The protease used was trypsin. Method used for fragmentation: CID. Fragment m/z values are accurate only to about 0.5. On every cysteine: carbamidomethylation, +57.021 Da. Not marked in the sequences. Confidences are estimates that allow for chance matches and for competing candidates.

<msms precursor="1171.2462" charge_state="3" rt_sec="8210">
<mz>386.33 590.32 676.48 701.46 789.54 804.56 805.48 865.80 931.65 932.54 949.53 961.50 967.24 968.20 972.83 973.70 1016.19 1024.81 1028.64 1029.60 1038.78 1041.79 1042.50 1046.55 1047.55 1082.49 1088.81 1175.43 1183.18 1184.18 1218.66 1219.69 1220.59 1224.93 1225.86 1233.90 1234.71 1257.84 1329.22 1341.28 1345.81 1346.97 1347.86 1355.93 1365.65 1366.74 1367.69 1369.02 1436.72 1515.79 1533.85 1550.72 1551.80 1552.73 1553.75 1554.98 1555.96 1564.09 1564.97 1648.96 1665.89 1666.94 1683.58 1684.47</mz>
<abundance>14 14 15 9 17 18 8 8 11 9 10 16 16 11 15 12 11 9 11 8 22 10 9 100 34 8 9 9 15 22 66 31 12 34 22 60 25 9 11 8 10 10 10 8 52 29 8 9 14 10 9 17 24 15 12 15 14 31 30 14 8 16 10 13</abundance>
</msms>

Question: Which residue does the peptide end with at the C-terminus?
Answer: K = lysine.

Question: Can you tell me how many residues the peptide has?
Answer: It contains 32 residues.

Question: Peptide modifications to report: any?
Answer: Yep: oxidation on M14.

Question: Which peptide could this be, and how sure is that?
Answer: VDPELHIPENIEEM[Oxidation]LSVNAFATPTFDAEPAAK
Confidence: 90%

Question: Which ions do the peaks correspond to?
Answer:
y4: 386.33
y7: 701.46
y9: 949.53
y10: 1046.55
y12: 1218.66
y13: 1365.65
y14: 1436.72
y15: 1550.72
y28 3+: 1024.81
b7: 804.56
b13: 1515.79
b18 2+: 1038.78
b21 2+: 1183.18
b22 2+: 1233.90
b28 2+: 1564.09
b31 2+: 1683.58
y25-H2O 2+: 1345.81
b28-H2O 2+: 1554.98
b7 iso1: 805.48
y10 iso1: 1047.55
y12 iso1: 1219.69
y13 iso1: 1366.74

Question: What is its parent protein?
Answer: FliG protein (fliG, Q6MPH8, Bdellovibrio bacteriovorus), residues 207 to 238.

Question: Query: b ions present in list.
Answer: b7, b13, b18, b21, b22, b28 and b31.

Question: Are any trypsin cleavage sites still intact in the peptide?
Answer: Count: 0.